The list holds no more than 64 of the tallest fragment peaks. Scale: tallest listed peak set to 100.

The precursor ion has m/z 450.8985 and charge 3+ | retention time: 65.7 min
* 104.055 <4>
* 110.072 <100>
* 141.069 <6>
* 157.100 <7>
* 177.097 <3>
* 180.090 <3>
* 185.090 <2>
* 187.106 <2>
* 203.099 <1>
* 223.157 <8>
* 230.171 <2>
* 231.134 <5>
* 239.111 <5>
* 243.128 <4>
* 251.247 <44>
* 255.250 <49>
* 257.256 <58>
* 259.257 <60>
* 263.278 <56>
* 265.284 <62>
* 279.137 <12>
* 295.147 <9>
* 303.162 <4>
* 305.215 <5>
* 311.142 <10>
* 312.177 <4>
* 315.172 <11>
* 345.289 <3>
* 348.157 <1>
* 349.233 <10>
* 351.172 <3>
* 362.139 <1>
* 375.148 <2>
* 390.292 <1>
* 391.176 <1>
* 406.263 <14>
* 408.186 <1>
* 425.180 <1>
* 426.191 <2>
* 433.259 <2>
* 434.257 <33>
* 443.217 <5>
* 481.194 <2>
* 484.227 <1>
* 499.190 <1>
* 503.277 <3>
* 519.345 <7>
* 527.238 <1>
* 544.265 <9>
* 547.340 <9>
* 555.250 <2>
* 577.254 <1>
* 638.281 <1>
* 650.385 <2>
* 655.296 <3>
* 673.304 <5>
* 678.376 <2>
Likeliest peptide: (tmtpro)-ELMETMHR
Match probability: 99%
Next best: none in contention
Modifications: a TMTpro tag on the N-terminus | Elemental formula: C50[13C]7H96N14[15N]2O17S2 | Precursor mass error: -1.5 ppm | Share of listed intensity explained: 32% | Bond coverage: 6 of 7 | Protein match: Vacuolar protein sorting-associated protein 28 homolog (Vps28, G3HWL5) | Location: 159-166 | Organism: Cricetulus griseus | Observed mass: 1349.674 Da | Order taken from the database: H7-R8
Labelled peaks:
m/z 312.177: y_2
m/z 443.217: y_3
m/z 544.265: y_4
m/z 673.304: y_5
m/z 434.257: b_1
m/z 547.340: b_2
m/z 678.376: b_3
m/z 295.147: y_2-NH3
m/z 426.191: y_3-NH3
m/z 527.238: y_4-NH3
m/z 655.296: y_5-H2O
m/z 406.263: a_1
m/z 519.345: a_2
m/z 650.385: a_3
m/z 362.139: internal-MET
m/z 110.072: immonium H
m/z 305.215: cleaved tag

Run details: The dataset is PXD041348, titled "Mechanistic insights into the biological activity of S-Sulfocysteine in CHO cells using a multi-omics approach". Organism(s): Cricetulus griseus. Sample conditions: run type: fraction series; strain: CHO-K1 GS; material: cells; extract: tryptic peptides, high pH reversed-phase fraction; fraction: fraction 2. The digestion used trypsin. The spectra were recorded on timsTOF Pro.